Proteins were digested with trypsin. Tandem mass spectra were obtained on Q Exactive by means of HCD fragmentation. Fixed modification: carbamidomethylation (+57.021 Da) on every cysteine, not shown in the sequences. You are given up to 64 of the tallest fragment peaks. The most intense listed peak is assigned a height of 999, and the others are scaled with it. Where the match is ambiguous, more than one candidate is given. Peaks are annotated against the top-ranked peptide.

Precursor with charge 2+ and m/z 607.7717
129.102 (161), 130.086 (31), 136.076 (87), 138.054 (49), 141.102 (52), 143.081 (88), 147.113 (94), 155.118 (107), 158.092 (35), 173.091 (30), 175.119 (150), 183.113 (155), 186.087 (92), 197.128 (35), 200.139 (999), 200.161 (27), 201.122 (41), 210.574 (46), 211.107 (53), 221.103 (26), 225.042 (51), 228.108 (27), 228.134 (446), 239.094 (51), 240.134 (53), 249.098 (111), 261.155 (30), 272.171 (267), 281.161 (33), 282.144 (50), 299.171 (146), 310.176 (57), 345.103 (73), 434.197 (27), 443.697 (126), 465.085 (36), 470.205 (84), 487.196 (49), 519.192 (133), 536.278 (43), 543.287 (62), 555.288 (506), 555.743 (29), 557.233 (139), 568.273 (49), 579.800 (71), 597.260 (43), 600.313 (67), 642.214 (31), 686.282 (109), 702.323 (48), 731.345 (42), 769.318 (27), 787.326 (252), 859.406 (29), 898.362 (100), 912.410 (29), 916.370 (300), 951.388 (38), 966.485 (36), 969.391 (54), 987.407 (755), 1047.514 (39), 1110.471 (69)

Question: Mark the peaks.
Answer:
147.113 → y1 +K
310.176 → y2 +Y
470.205 → y3 +C
557.233 → y4 +S
686.282 → y5 +E
787.326 → y6 +T
916.370 → y7 +E
987.407 → y8 +A
228.134 → b2 +NL
299.171 → b3 +A
129.102 → y1-H2O
130.086 → y1-NH3
769.318 → y6-H2O
898.362 → y7-H2O
969.391 → y8-H2O
211.107 → b2-NH3
281.161 → b3-H2O
282.144 → b3-NH3
200.139 → a2
136.076 → imm. Y

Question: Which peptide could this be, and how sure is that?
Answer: NLAETESCYK, 0.99

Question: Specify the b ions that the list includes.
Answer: b2 and b3.